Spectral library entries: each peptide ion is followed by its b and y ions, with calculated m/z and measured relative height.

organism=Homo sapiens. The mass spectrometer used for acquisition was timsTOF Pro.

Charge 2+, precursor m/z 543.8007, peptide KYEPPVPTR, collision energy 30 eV
(292.166 73) <b(2)+>|(373.219 66) <y(3)+>
(421.208 61) <b(3)+>|(518.261 42) <b(4)+>
(569.341 66) <y(5)+>|(666.393 24) <y(6)+>
(714.382 43) <b(6)+>|(795.436 94) <y(7)+>
(958.499 100) <y(8)+>

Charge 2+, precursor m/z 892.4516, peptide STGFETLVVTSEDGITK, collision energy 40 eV
(246.108 11) <b(3)+>|(393.177 10) <b(4)+>
(418.266 23) <y(4)+>|(522.219 16) <b(5)+>
(533.293 17) <y(5)+>|(623.267 20) <b(6)+>
(662.336 32) <y(6)+>|(736.351 33) <b(7)+>
(749.368 26) <y(7)+>|(835.420 28) <b(8)+>
(850.415 100) <y(8)+>|(934.488 21) <b(9)+>
(949.484 75) <y(9)+>|(1035.536 8) <b(10)+>
(1048.552 46) <y(10)+>|(1161.636 24) <y(11)+>
(1262.684 17) <y(12)+>|(1391.726 6) <y(13)+>
(1423.659 2) <b(14)+>

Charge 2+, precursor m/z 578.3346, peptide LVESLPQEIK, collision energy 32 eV
(342.202 17) <b(3)+>|(389.239 12) <y(3)+>
(429.234 14) <b(4)+>|(517.298 16) <y(4)+>
(542.318 21) <b(5)+>|(614.351 91) <y(5)+>
(639.371 7) <b(6)+>|(727.435 16) <y(6)+>
(767.430 8) <b(7)+>|(814.467 84) <y(7)+>
(896.472 14) <b(8)+>|(943.509 100) <y(8)+>
(1009.556 12) <b(9)+>|(1042.578 12) <y(9)+>

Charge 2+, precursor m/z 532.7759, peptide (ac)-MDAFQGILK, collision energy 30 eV
(260.197 100) <y(2)+>|(289.085 54) <b(2)+>
(360.122 50) <b(3)+>|(373.281 45) <y(3)+>
(430.302 56) <y(4)+>|(507.191 55) <b(4)+>
(558.361 34) <y(5)+>|(705.429 29) <y(6)+>
(776.466 40) <y(7)+>|(891.493 50) <y(8)+>

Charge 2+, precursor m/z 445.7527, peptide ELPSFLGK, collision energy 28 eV
(204.134 16) <y(2)+>|(243.134 4) <b(2)+>
(317.218 5) <y(3)+>|(427.219 7) <b(4)+>
(464.287 22) <y(4)+>|(551.319 61) <y(5)+>
(648.372 100) <y(6)+>|(761.456 5) <y(7)+>